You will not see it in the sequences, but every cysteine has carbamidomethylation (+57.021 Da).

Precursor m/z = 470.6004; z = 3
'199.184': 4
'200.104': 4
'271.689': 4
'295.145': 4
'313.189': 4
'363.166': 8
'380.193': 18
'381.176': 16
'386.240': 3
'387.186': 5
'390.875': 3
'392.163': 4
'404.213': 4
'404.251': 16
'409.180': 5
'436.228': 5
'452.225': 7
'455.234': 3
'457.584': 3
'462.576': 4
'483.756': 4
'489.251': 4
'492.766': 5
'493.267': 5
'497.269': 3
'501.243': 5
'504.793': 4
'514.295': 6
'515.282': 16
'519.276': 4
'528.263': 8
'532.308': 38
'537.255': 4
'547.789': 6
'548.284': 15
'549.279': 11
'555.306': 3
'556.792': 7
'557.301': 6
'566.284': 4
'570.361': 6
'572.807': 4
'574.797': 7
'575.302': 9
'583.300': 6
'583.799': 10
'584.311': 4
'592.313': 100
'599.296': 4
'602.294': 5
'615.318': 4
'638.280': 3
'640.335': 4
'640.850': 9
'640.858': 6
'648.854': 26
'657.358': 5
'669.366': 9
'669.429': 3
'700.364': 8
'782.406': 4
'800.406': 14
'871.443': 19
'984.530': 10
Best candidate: LIAQLAMHKQEK, probability 99%
Chemical formula: C62H108N18O17S
Calculated monoisotopic mass: 1408.7861 Da
Precursor mass error: -4.7 ppm
Measured neutral mass: 1408.779 Da
Assignments:
'199.184': 4 n/a
'200.104': 4 AQ internal
'271.689': 4 n/a
'295.145': 4 n/a
'313.189': 4 IAQ internal
'363.166': 8 n/a
'380.193': 18 n/a
'381.176': 16 n/a
'386.240': 3 n/a
'387.186': 5 y3-NH3
'390.875': 3 n/a
'392.163': 4 n/a
'404.213': 4 y3
'404.251': 16 n/a
'409.180': 5 n/a
'436.228': 5 y7++
'452.225': 7 n/a
'455.234': 3 n/a
'457.584': 3 n/a
'462.576': 4 n/a
'483.756': 4 y8-H2O++
'489.251': 4 n/a
'492.766': 5 y8++
'493.267': 5 y8++ iso1
'497.269': 3 n/a
'501.243': 5 n/a
'504.793': 4 n/a
'514.295': 6 y4-H2O
'515.282': 16 y4-NH3
'519.276': 4 n/a
'528.263': 8 n/a
'532.308': 38 y4
'537.255': 4 n/a
'547.789': 6 y9-H2O++
'548.284': 15 y9-NH3++
'549.279': 11 n/a
'555.306': 3 n/a
'556.792': 7 y9++
'557.301': 6 n/a
'566.284': 4 n/a
'570.361': 6 n/a
'572.807': 4 n/a
'574.797': 7 n/a
'575.302': 9 n/a
'583.300': 6 n/a
'583.799': 10 y10-NH3++
'584.311': 4 n/a
'592.313': 100 y10++
'599.296': 4 n/a
'602.294': 5 n/a
'615.318': 4 n/a
'638.280': 3 n/a
'640.335': 4 n/a
'640.850': 9 n/a
'640.858': 6 n/a
'648.854': 26 y11++
'657.358': 5 n/a
'669.366': 9 y5
'669.429': 3 n/a
'700.364': 8 n/a
'782.406': 4 n/a
'800.406': 14 y6
'871.443': 19 y7
'984.530': 10 y8

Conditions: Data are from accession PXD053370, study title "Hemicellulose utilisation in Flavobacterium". Source organism: Flavobacterium sp. F52. Conditions of this sample: strain: DSM2064 (UW101); material: whole cells; medium: minimal A medium with glucose. Protease for the digest: trypsin. Measurements were performed with Orbitrap Fusion as the instrument.